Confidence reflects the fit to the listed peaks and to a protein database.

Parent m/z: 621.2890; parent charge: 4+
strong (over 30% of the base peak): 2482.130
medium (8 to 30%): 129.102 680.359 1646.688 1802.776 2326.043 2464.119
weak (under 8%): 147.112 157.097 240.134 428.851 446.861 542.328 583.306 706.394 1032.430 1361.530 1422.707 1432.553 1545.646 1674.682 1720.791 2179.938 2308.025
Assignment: GVDDLDFFIGDEAIEKPTYATK plus a calcium ion in place of two protons (+37.947 Da), site not determined
Match probability: 40%
Measured neutral mass: 2481.127 Da
Identified fragments:
129.102: a2
147.112: y1
157.097: b2
583.306: y5
680.359: y6
1361.530: b12
1432.553: b13
1545.646: b14
1646.688: a15
1674.682: b15
1720.791: y15
1802.776: b16
2308.025: y20-H2O
2326.043: y20
2482.130: precursor

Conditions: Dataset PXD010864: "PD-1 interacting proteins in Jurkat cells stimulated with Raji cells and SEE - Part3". organism=Homo sapiens. Recorded for this sample: strain: Jurkat T cells with Raji B cells; material: cell lysate; extract: Strep-Tactin affinity purification of PD-1 complexes. Digestion protease: trypsin. Recorded on Orbitrap Fusion Lumos. Fragments with a clear isotope pattern were recalculated as singly charged ions.